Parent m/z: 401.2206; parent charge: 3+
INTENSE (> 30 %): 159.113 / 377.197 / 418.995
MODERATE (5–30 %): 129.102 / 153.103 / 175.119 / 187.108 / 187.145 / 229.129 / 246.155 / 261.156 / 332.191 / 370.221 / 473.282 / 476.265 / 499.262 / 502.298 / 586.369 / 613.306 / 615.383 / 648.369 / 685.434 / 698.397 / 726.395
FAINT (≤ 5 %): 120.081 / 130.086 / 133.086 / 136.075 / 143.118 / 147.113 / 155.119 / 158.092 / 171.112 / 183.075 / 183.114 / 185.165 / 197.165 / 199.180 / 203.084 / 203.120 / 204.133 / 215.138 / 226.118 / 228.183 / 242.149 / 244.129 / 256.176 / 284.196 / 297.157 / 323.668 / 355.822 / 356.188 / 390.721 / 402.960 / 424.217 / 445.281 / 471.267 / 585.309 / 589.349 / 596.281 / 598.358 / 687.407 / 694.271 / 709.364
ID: RVNENLVMAR (very high, 99%)
Mods: none
Elemental formula: C49H88N18O15S
Monoisotopic mass: 1200.6397 Da
Explained intensity: 31%
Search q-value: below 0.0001
Source protein: Dipeptidyl peptidase 3 (LOC113495042, A0A7E5VMK3)
Position in protein: 299-308
Organism: Trichoplusia ni
Precursor neutral mass: 1200.640 Da
Peak assignments: [(120.081, "b2-17^2"), (158.092, "y1-17"), (175.119, "y1"), (228.183, "a2"), (229.129, "y2-17"), (246.155, "y2"), (256.176, "b2"), (370.221, "b3"), (377.197, "y3"), (471.267, "a4"), (476.265, "y4"), (499.262, "b4"), (585.309, "a5"), (589.349, "y5"), (596.281, "b5-17"), (613.306, "b5"), (698.397, "a6"), (709.364, "b6-17"), (726.395, "b6")]

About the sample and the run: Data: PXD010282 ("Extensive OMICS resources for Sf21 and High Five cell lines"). Organisms in this study: Spodoptera frugiperda and Trichoplusia ni. Conditions of this sample: strain: High Five; material: cells; extract: tryptic peptides, high pH reversed-phase prefractionated; method: MaxQuant Andromeda peak list, HCD FTMS. Proteolysis was carried out with trypsin. Peaks come from MaxQuant's processed lists, in which most multiply charged fragments are given as 1+.